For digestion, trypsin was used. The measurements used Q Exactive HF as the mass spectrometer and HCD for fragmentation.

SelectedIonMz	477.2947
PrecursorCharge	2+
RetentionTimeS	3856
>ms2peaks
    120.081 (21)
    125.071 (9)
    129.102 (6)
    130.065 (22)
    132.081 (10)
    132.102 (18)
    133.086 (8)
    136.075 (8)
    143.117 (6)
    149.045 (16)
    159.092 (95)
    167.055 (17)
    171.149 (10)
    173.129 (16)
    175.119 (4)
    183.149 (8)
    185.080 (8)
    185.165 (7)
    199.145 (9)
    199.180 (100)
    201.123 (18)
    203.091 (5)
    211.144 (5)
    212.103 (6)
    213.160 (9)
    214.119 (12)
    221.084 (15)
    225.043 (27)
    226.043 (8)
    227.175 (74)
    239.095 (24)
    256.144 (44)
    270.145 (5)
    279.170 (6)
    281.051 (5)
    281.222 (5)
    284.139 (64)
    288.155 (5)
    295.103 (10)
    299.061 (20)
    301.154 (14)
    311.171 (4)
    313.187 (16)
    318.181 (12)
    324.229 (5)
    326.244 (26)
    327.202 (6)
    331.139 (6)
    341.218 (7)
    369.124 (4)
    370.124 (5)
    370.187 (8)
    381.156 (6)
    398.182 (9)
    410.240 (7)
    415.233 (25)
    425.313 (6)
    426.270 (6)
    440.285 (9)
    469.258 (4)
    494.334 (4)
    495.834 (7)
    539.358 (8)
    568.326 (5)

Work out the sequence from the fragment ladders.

A precursor at m/z 477.2947 with charge 2+ means a neutral mass of 952.575 Da.

With water plus a proton (19.018) as the starting point, the y ladder from the C-terminus reads:
y1 132.102: +113.084 = L/I
y2 318.181: +186.079 = W
y3 415.233: +97.052 = P
Gap from the last y ion to MH+: 538.35 = an unresolved gap

b series read N-terminus first; origin at a proton (1.007):
b2 227.175: +226.168 = tentatively L/I + L/I
b3 326.244: +99.069 = V
b4 425.313: +99.069 = V
b5 539.358: +114.045 = N
Last b ion to whole peptide (MH+, less water): 396.21 = an unresolved gap

These steps get as far as {226.168}VVNPWL, leaving the gaps open. L is written for L/I.

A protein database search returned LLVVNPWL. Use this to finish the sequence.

226.168 Da is LL, whose residues add up to 226.168.
Whole peptide: calculated 952.575 Da, measured 952.575.

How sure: 0.98
Marked peaks: y1 (132.102), y2 (318.181), y3 (415.233), b2 (227.175), b3 (326.244), b4 (425.313), b5 (539.358), a2 (199.180), int(VNP) (311.171), int(VVN) (313.187), int(NPW) (398.182), int(VVNP) (410.240), int(LVVN) (426.270), imm W (159.092)